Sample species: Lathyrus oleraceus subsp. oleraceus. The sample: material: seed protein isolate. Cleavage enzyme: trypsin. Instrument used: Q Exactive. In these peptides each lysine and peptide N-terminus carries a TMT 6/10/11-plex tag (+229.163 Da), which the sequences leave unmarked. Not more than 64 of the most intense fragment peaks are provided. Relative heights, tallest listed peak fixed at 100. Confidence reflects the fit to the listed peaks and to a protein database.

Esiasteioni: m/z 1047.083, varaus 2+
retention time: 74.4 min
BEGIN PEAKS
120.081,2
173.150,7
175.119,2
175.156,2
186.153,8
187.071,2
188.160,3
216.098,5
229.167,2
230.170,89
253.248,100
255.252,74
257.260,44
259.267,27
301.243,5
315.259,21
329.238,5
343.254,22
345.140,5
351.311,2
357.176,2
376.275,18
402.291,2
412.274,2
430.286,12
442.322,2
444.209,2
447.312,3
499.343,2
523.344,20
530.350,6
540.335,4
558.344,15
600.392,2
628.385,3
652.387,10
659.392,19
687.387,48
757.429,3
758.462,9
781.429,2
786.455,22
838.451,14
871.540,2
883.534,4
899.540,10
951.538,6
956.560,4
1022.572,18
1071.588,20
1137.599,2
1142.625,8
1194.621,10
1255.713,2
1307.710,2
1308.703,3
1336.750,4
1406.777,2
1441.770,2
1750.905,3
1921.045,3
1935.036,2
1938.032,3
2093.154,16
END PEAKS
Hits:
* ISQEVLGDALGEEFK: near certain
Molecular formula: C88[13C]8H155N19[15N]2O30
Monoisotopic mass: 2092.1458 Da
Intensity explained: 59%
Bonds covered: 14 of 14
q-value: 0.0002
Protein's organism: Pisum sativum
Order not shown by the fragments: none
Peak identities:
BEGIN PEAKS
120.081,2 immonium F
173.150,7 none
175.119,2 none
175.156,2 none
186.153,8 none
187.071,2 int DA
188.160,3 none
216.098,5 int SQ
229.167,2 none
230.170,89 tag ion
253.248,100 none
255.252,74 none
257.260,44 none
259.267,27 none
301.243,5 none
315.259,21 a1
329.238,5 none
343.254,22 b1
345.140,5 int SQE
351.311,2 none
357.176,2 int QEV
376.275,18 y1
402.291,2 a2
412.274,2 b2-18
430.286,12 b2
442.322,2 none
444.209,2 int SQEV
447.312,3 none
499.343,2 none
523.344,20 y2
530.350,6 a3
540.335,4 b3-18
558.344,15 b3
600.392,2 none
628.385,3 none
652.387,10 y3
659.392,19 a4
687.387,48 b4
757.429,3 none
758.462,9 a5
781.429,2 y4
786.455,22 b5
838.451,14 y5
871.540,2 a6
883.534,4 none
899.540,10 b6
951.538,6 y6
956.560,4 b7
1022.572,18 y7
1071.588,20 b8
1137.599,2 y8
1142.625,8 b9
1194.621,10 y9
1255.713,2 b10
1307.710,2 y10
1308.703,3 none
1336.750,4 none
1406.777,2 y11
1441.770,2 b12
1750.905,3 y14
1921.045,3 none
1935.036,2 none
1938.032,3 none
2093.154,16 p
END PEAKS